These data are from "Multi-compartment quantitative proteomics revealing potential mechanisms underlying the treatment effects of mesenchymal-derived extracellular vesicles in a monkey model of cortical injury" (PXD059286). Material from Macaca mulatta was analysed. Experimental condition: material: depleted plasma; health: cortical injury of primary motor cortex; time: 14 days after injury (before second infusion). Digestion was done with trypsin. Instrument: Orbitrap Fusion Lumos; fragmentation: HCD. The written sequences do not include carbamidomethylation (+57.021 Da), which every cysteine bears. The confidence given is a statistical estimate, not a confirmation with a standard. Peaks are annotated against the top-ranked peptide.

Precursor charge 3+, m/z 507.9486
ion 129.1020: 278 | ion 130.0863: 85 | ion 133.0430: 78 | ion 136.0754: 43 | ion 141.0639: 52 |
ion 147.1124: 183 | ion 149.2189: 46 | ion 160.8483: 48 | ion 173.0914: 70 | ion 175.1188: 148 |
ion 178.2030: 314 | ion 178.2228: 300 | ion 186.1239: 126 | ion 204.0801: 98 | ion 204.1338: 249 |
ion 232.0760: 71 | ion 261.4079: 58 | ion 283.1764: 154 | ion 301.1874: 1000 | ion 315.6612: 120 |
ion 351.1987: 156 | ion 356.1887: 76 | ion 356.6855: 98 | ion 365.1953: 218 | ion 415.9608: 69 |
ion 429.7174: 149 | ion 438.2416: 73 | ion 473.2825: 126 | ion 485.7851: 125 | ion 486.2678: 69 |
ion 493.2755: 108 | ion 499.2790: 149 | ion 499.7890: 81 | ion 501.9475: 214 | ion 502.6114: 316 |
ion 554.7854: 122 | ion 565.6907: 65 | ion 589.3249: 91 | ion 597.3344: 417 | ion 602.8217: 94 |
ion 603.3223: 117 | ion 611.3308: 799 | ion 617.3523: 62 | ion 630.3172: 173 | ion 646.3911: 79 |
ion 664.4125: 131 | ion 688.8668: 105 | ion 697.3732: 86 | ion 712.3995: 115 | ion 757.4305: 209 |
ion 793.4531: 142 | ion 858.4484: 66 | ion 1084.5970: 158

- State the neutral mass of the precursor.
  Neutral mass = 3 × (m/z − 1.00728) = 1520.824 Da.

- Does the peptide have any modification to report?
  No modifications to list.

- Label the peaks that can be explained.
  129.1020 [y1-H2O] | 130.0863 [y1-NH3] | 133.0430 [a1] | 147.1124 [y1] | 186.1239 [y2-H2O] | 204.0801 [a2] | 204.1338 [y2] | 232.0760 [b2] | 283.1764 [y3-H2O] | 301.1874 [y3] | 315.6612 [b5^2] | 356.1887 [b6-H2O^2] | 356.6855 [b6-NH3^2] | 365.1953 [b6^2] | 429.7174 [b7^2] | 438.2416 [y4] | 486.2678 [b8^2] | 493.2755 [int EILH] | 501.9475 [prec-H2O^3] | 602.8217 [b10-NH3^2] | 603.3223 [b10-NH3^2 iso1] | 611.3308 [b10^2] | 630.3172 [b5] | 664.4125 [y6] | 793.4531 [y7] | 1084.5970 [b9]

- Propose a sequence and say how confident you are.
  CANRKVEILHPGK
Match confidence: very strong

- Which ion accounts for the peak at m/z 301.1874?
  m/z: 301.1874 | Ion: y3 | Description: the last 3 residues (PGK), charge 1+

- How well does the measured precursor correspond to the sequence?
  Taking 507.9488 as the calculated m/z, the error equals -0.4 ppm.

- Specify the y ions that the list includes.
  y1, y2, y3, y4, y6 and y7.

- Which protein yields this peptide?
  Complement component C6 (C6, F7HG52), residues 947 to 959 (not unique: other genes encoding it, 1).